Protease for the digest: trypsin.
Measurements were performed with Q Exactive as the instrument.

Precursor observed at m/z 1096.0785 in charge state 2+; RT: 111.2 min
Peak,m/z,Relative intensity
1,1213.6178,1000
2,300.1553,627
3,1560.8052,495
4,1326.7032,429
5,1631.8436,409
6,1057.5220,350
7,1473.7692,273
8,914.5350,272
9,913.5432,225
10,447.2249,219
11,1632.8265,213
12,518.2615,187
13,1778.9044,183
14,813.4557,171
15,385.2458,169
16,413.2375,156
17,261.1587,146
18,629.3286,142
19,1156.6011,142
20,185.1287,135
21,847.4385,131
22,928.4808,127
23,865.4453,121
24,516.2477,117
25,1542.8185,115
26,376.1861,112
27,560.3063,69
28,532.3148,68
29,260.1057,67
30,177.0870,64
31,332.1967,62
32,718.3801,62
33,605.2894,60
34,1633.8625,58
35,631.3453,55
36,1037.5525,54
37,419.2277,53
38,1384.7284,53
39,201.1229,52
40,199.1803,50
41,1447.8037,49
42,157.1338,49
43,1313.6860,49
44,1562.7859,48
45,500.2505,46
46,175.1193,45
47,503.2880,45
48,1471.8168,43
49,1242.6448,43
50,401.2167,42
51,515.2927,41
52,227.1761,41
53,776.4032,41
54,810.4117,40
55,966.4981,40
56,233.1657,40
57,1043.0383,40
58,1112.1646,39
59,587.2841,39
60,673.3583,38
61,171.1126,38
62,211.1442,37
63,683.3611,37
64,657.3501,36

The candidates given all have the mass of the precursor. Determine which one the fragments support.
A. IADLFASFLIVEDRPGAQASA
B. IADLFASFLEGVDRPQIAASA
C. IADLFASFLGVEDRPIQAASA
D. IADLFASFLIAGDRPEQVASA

IADLFASFLGVEDRPIQAASA, listed as C.

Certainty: 99%
Marked peaks: a(2) 157.1338, internal-LG 171.1126, y(2) 177.0870, b(2) 185.1287, internal-PI 211.1442, internal-LF-CO 233.1657, internal-LF 261.1587, b(3) 300.1553, internal-LFA 332.1967, internal-DLF 376.1861, a(4) 385.2458, b(4) 413.2375, internal-LFAS 419.2277, y(5) 447.2249, a(5) 532.3148, b(5) 560.3063, b(6) 631.3453, y(7) 657.3501, b(7) 718.3801, y(8) 813.4557, b(8)-H2O 847.4385, b(8) 865.4453, y(9) 928.4808, b(20)-NH3^2 1043.0383, y(10) 1057.5220, y(11) 1156.6011, y(12) 1213.6178, y(13) 1326.7032, y(14) 1473.7692, y(15) 1560.8052, b(15) 1631.8436, y(17) 1778.9044